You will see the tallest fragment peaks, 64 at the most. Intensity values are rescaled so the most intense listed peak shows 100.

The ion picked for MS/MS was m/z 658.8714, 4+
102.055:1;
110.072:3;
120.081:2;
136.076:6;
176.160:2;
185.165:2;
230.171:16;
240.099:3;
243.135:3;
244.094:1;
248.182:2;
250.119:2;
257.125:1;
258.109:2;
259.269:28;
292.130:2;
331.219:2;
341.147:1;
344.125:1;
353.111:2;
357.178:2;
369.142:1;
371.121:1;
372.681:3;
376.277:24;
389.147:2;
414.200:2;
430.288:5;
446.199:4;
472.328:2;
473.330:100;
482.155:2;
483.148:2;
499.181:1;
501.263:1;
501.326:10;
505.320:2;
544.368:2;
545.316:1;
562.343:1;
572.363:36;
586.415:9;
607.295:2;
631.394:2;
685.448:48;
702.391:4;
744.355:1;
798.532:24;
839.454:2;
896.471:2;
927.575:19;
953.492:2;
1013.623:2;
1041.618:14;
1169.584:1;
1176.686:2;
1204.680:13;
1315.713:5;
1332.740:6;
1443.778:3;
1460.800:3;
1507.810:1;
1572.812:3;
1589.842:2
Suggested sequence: [TMT6plex]-TVAAILENYQQEDGSVVIPK[TMT6plex]
Confidence: high
Could also be: none
PTMs: a TMT 6/10/11-plex tag on the N-terminus and a TMT 6/10/11-plex tag on K20
Calculated monoisotopic mass: 2631.4525 Da
Precursor mass error: +1.5 ppm
Source protein: Serine--tRNA ligase (serS, P37464)
Residues whose order the peaks leave open: D13-V17
Peaks accounted for:
102.06: imm E
136.08: imm Y
230.17: tag ion
240.10: internal QE-H2O
243.14: internal LE
244.09: internal EN
257.13: internal QQ
258.11: internal QE
292.13: internal YQ
331.22: b1
357.18: internal LEN
376.28: y1
430.29: b2
473.33: y2
501.33: b3
544.37: a4
572.36: b4
586.42: y3
685.45: b5
798.53: b6
927.58: b7
1013.62: a8
1041.62: b8
1176.69: a9
1204.68: b9
1315.71: b10-NH3
1332.74: b10
1443.78: b11-NH3
1460.80: b11
1572.81: b12-NH3
1589.84: b12

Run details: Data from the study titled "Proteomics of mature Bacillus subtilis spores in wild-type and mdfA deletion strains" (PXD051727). organism=Bacillus subtilis PY79. The sample: strain: PY79; material: mature spores; extract: high pH reversed-phase peptide fraction; fraction: 4. Enzymatic digestion was performed using trypsin. The peptides were measured on Orbitrap Fusion.